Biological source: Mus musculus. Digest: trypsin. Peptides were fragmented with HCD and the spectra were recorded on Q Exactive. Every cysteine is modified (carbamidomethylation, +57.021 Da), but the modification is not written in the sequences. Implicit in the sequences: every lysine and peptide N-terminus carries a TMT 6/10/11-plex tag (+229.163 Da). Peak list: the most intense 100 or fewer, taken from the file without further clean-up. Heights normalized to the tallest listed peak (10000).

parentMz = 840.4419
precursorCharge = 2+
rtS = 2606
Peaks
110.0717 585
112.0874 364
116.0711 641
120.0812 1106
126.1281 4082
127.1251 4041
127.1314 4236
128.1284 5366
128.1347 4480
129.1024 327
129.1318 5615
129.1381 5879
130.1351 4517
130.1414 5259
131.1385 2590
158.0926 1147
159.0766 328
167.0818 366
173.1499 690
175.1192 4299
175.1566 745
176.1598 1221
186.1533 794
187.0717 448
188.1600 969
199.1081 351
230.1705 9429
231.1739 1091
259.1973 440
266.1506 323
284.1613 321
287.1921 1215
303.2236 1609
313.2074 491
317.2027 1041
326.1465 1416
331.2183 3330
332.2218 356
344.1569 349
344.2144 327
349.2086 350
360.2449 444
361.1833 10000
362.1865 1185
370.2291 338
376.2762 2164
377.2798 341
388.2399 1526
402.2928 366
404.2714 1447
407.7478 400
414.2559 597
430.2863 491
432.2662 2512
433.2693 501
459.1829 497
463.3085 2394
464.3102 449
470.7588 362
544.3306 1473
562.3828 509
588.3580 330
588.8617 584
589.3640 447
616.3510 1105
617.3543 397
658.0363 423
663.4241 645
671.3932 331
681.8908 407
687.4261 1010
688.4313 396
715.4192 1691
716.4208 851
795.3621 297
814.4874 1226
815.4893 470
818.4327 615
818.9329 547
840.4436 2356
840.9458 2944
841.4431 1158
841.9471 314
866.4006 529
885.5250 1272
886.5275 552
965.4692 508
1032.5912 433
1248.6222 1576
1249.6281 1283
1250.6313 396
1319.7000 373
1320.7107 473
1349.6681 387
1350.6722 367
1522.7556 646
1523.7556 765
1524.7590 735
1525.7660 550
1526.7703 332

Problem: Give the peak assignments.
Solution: immonium R-NH3 (112.0874); immonium F (120.0812); tag reporter (126.1281); tag reporter (127.1251); tag reporter (127.1314); tag reporter (128.1284); tag reporter (128.1347); tag reporter (129.1318); tag reporter (129.1381); tag reporter (130.1351); tag reporter (130.1414); tag reporter (131.1385); y1-NH3 (158.0926); internal AD-CO (159.0766); y1 (175.1192); internal AD (187.0717); internal TP (199.1081); intact tag (230.1705); intact tag 13C (231.1739); internal PSV-H2O (266.1506); internal PSV (284.1613); a1 (303.2236); b1 (331.2183); b1 13C (332.2218); y3-NH3 (344.1569); y3 (361.1833); y3 13C (362.1865); a2 (404.2714); b2-H2O (414.2559); b2 (432.2662); b2 13C (433.2693); y4-NH3 (459.1829); a4 (588.3580); b4 (616.3510); b4 13C (617.3543); a5 (687.4261); a5 13C (688.4313); b5 (715.4192); b5 13C (716.4208); y7 (795.3621); b6 (814.4874); b6 13C (815.4893); precursor^2+ (840.4436); precursor^2+ 13C (840.9458); precursor^2+ 13C2 (841.4431); precursor^2+ 13C3 (841.9471); y8 (866.4006); b7 (885.5250); b7 13C (886.5275); y9 (965.4692); b8 (1032.5912); y12 (1248.6222); y12 13C (1249.6281); y12 13C2 (1250.6313); b11 (1319.7000); b11 13C (1320.7107); y13 (1349.6681); y13 13C (1350.6722)

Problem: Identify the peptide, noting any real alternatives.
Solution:
- TTPSVVAFTADGER	high, 99%

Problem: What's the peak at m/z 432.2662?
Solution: The signal at m/z 432.2662 is annotated b2: the first 2 residues (TT), charge 1+.

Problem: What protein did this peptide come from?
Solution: Stress-70 protein, mitochondrial (Hspa9, P38647), residues 86 to 99.